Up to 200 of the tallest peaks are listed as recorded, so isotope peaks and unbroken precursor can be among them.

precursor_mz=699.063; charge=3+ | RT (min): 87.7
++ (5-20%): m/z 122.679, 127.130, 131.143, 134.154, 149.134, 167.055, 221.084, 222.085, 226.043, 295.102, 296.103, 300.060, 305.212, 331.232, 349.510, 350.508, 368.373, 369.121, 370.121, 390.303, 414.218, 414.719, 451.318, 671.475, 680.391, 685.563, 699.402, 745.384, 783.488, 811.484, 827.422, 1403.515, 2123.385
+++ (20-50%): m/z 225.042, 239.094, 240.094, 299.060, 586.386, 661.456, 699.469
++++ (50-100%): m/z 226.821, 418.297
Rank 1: (tmtpro)-LDFM(ox)PALYYPIK(tmtpro) (weak); else (tmtpro)-LDFM(ox)PALYYPLK(tmtpro) (very weak)
Precursor neutral mass: 2094.167 Da
Fragment matches for the first candidate: 127.130 reporter, 131.143 reporter, 134.154 reporter, 305.212 cleaved tag, 331.232 y3^2, 390.303 a1, 418.297 b1, 451.318 y1, 661.456 y3, 680.391 b3, 827.422 b4

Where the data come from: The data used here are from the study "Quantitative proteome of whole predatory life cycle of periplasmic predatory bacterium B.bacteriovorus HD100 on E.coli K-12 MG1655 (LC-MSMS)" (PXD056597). Species of origin: Bdellovibrio bacteriovorus HD100. Protease used: trypsin. Acquisition instrument: Orbitrap Fusion Lumos.